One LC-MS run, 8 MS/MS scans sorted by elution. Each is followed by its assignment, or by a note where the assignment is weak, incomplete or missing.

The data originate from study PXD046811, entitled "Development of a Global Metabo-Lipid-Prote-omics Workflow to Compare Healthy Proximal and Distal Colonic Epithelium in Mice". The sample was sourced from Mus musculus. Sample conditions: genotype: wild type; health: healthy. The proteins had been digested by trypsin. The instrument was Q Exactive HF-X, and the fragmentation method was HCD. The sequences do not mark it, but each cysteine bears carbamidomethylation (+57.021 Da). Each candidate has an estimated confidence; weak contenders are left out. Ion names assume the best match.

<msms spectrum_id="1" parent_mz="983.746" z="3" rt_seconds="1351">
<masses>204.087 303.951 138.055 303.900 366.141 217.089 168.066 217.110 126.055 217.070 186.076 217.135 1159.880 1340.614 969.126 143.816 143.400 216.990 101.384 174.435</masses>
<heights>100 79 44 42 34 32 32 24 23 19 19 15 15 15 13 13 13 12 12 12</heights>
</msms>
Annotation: no ion series assigned
Possible identities: none found
Measured neutral mass: 2948.216 Da

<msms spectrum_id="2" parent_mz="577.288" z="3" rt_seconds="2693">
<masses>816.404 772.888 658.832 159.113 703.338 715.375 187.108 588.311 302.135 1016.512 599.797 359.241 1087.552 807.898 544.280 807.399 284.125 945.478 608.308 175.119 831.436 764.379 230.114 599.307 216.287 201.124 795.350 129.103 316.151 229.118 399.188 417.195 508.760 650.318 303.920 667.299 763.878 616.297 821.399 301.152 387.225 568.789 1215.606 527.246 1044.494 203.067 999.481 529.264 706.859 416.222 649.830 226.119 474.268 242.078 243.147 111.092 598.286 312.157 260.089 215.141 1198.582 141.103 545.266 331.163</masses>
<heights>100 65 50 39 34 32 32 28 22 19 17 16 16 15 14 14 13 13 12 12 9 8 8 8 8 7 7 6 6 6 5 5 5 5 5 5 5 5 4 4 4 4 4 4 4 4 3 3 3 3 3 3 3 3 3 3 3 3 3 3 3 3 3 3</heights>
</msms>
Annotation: no ion series assigned
Possible identities: unidentified
Measured neutral mass: 1728.842 Da

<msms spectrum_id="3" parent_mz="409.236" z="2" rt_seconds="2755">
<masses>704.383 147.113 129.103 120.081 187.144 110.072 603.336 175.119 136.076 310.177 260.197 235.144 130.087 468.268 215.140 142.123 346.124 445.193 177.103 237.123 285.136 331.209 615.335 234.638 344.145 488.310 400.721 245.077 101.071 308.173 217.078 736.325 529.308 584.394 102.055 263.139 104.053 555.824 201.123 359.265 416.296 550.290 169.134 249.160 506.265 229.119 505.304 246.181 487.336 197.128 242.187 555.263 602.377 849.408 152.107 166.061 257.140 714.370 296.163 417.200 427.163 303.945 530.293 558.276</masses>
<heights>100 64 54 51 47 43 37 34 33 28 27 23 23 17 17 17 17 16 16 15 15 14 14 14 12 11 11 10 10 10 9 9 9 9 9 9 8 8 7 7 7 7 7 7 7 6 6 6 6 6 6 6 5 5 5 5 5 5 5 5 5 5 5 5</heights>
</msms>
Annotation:
147.11,y1
260.20,y2
359.27,y3
488.31,y4
603.34,y5
704.38,y6
215.14,b2
558.28,b5
129.10,y1-H2O
130.09,y1-NH3
242.19,y2-H2O
197.13,b2-H2O
187.14,a2
400.72,precursor-NH3++
344.15,int. DEV
346.12,int. TDE
445.19,int. TDEV
102.06,imm. E
Possible identities:
- ITDEVLK: fairly confident, 95%
Bond coverage: 6 of 6 | Protein: B-cell lymphoma/leukemia 10 (Bcl10, Q9Z0H7) | Measured neutral mass: 816.457 Da

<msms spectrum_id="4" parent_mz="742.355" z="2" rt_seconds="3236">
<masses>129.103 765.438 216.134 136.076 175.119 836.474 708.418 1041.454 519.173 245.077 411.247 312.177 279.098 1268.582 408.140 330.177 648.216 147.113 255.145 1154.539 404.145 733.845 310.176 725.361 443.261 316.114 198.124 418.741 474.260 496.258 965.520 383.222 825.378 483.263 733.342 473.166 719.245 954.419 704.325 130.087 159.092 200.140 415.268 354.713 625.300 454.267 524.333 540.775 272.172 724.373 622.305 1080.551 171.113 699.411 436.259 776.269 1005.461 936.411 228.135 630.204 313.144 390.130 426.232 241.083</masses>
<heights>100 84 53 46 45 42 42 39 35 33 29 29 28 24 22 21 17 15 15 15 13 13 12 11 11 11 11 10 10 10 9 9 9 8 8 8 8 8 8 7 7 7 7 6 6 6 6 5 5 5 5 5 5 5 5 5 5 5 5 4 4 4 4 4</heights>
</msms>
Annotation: no ion series assigned
Possible identities: no reliable match
Measured neutral mass: 1482.695 Da

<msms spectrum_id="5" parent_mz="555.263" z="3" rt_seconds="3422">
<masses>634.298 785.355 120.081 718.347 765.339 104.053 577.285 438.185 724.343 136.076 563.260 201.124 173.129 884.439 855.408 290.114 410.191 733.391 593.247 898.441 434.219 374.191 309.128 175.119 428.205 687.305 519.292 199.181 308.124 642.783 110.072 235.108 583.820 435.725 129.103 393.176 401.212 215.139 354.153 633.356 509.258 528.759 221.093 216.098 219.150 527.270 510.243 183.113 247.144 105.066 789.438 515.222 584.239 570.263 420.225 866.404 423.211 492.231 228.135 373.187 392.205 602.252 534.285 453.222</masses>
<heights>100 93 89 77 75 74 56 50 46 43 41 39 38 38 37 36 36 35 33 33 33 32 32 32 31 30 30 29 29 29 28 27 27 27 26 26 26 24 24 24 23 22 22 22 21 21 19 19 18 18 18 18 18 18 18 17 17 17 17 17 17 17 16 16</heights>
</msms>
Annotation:
175.12,y1
434.22,y3
563.26,y4
634.30,y5
765.34,y6
724.34,y12++
216.10,b2
785.36,b7
898.44,b8
104.05,imm. M
Possible identities:
- SQSRPNDIMAEVCR via the M+1 peak: fairly confident, 90%
Bond coverage: 7 of 13 | Measured neutral mass: 1662.767 Da (M+1 peak)

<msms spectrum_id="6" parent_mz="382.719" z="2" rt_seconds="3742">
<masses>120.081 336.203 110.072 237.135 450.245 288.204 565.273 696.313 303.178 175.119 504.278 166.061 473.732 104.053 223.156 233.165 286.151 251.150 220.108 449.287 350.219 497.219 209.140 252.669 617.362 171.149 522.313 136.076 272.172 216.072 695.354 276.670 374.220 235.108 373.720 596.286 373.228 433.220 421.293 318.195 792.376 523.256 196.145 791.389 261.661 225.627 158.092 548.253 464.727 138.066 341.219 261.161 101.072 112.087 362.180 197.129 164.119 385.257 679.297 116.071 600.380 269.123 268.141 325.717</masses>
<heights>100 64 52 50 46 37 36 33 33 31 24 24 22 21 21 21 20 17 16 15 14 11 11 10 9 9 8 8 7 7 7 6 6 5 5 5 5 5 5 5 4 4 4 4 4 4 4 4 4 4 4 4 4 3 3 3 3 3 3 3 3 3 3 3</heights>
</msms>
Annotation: no ion series assigned
Possible identities: unknown
Measured neutral mass: 763.423 Da
Some peaks fit a peptide that may have been co-isolated: VVHIMDFQR [z=3] - y1 175.12, y2 303.18, b3 336.20, b4 449.29, y3 450.25, y4 565.27, b6 695.35, y5 696.31

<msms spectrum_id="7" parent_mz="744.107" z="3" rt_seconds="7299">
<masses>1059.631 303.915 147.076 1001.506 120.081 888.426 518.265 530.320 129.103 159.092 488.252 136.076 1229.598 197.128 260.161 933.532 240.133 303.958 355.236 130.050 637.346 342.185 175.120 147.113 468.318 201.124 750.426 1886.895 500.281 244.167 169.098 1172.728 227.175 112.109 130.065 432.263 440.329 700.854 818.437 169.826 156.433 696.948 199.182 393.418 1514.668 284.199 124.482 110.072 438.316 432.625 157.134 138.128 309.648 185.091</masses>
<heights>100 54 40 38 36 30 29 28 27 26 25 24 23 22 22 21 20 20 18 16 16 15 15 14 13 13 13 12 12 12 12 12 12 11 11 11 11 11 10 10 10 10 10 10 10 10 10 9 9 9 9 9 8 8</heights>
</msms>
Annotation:
175.12,y1
500.28,y4
637.35,y5
750.43,y6
432.26,y7++
1059.63,y9
530.32,y9++
1172.73,y10
284.20,int. LGL
355.24,int. GLLA
110.07,imm. H
159.09,imm. W
Possible identities:
- WTTTTLGLLAIPVIIHPIDR: fairly confident, 90%
Bond coverage: 7 of 19 | Protein: Mitochondrial fission process protein 1 (Mtfp1, Q9CRB8) | Measured neutral mass: 2229.299 Da

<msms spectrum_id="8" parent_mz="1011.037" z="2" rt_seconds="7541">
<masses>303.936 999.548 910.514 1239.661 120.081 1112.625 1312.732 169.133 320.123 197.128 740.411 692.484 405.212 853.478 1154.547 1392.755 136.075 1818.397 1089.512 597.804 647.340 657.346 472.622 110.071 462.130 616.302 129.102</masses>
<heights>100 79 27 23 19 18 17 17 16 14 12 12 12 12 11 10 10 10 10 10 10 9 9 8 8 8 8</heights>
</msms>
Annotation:
999.55,y10
1112.63,y11
1312.73,y13
320.12,b3
129.10,y1-H2O
120.08,imm. F
Possible identities:
- FDGIFESLLPVNGLLSGDK: tentative, 60%
Measured neutral mass: 2020.059 Da